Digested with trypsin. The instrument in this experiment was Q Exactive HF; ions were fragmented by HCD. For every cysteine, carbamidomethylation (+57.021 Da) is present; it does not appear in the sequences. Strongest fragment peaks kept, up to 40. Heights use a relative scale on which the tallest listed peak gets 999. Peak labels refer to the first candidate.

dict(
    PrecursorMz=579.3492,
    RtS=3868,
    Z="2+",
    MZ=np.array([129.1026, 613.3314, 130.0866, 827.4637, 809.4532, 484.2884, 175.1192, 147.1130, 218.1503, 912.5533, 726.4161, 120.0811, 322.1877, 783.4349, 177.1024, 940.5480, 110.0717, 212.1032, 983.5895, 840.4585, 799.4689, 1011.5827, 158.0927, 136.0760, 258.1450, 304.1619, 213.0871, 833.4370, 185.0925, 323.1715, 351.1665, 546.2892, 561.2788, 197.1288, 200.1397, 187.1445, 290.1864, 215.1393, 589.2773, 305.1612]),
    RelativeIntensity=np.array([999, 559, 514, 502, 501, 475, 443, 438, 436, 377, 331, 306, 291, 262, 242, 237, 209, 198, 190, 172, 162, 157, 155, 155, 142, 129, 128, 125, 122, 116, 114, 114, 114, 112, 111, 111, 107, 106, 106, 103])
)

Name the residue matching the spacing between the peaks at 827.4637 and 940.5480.
Gap: 113.0843 | Match: leucine or isoleucine (L/I) | Residue mass: 113.0841

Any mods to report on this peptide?
No reportable modification.

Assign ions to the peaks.
y1 = 147.1130, y2 = 218.1503, b4 = 484.2884, b5 = 613.3314, b6 = 726.4161, b7 = 827.4637, b8 = 940.5480, b9 = 1011.5827, y1-H2O = 129.1026, y1-NH3 = 130.0866, y2-H2O = 200.1397, b7-H2O = 809.4532, a7 = 799.4689, a8 = 912.5533, a9 = 983.5895, internal-LT-CO = 187.1445, internal-LT-H2O = 197.1288, internal-LT = 215.1393

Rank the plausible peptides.
RVLDELTLAK
Estimated probability: 99%

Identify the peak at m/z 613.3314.
Peak m/z 613.3314 -> b5: the first 5 residues (RVLDE), charge 1+.

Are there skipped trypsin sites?
1, located after R1.

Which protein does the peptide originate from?
Keratin, type I cytoskeletal 13 (Krt13, P08730), residues 205 to 214.